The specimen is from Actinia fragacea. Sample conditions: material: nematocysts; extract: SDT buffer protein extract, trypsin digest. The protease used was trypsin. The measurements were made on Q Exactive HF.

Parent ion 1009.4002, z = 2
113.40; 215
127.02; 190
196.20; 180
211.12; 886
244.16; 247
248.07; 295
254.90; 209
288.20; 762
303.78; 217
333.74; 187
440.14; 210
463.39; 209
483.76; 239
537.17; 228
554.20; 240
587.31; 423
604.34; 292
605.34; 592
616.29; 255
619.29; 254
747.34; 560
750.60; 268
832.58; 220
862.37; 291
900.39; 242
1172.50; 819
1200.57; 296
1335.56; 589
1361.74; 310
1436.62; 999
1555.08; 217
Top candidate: C(cam)SNGYTYYFDC(cam)PSDLR
Posterior probability: 90%
Alternatives: none close
Chemical formula: C87H120N22O30S2 | Calculated mass: 2016.7982 Da | Precursor mass error: -6.1 ppm | Cleavages seen: 8 of 15 | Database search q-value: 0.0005 | Protein: Chondroitin proteoglycan 2-like isoform X1 (LOC116296439, A0A6P8I5Q4) | Residues: 443-458 | Precursor neutral mass: 2016.786 Da | Residues the ladder does not order: C1-S2, N3-Y5, Y8-F9, P12-D14, L15-R16
Ion assignments:
113.40; 215 ?
127.02; 190 ?
196.20; 180 ?
211.12; 886 ?
244.16; 247 ?
248.07; 295 b2
254.90; 209 ?
288.20; 762 y2
303.78; 217 ?
333.74; 187 ?
440.14; 210 ?
463.39; 209 ?
483.76; 239 ?
537.17; 228 ?
554.20; 240 ?
587.31; 423 y5
604.34; 292 ?
605.34; 592 ?
616.29; 255 ?
619.29; 254 ?
747.34; 560 y6
750.60; 268 ?
832.58; 220 ?
862.37; 291 y7
900.39; 242 ?
1172.50; 819 y9
1200.57; 296 ?
1335.56; 589 y10
1361.74; 310 ?
1436.62; 999 y11
1555.08; 217 ?